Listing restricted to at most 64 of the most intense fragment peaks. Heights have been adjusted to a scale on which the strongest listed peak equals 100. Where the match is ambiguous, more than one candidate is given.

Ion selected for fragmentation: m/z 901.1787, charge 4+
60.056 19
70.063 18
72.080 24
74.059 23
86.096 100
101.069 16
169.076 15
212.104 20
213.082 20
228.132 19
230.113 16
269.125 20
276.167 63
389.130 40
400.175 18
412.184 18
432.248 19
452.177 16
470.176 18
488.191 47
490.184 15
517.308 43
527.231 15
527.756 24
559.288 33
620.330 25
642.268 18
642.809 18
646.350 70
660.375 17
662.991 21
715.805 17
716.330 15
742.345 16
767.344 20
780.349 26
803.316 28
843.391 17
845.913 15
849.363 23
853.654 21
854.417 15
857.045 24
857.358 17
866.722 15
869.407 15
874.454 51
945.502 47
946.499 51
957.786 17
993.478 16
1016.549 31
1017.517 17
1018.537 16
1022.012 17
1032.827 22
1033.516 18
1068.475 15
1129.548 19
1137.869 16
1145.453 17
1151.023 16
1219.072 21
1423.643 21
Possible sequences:
* GDTDVQVDGEEVTLTGPDKEDVGQTAADIEQLTR (prob. 0.90)
Precursor error: -1.6 ppm; Bonds covered: 12 of 33; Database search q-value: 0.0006; Protein match: Large ribosomal subunit protein uL6 (rplF, I3R7P3); Taxon: Haloferax mediterranei; Measured neutral mass: 3600.686 Da; Order not fixed by the main ion series: G1-D4, Q6-E11, V12-T15, P17-Q24, D28-I29, Q31-L32, T33-R34
Explained peaks:
  70.06 Imm-P
  72.08 Imm-V
  74.06 Imm-T
  86.10 Imm-L/I
  276.17 y2
  389.13 b4
  488.19 b5
  517.31 y4
  559.29 y10²⁺
  646.35 y5
  874.45 y7
  945.50 y8
  946.50 y8+i
  993.48 y18²⁺
  1016.55 y9
  1022.01 y19²⁺
  1145.45 b11

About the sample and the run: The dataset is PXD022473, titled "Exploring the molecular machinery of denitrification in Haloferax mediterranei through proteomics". The material is from Haloferax mediterranei ATCC 33500. The proteins had been digested by trypsin. Fragmented by CID.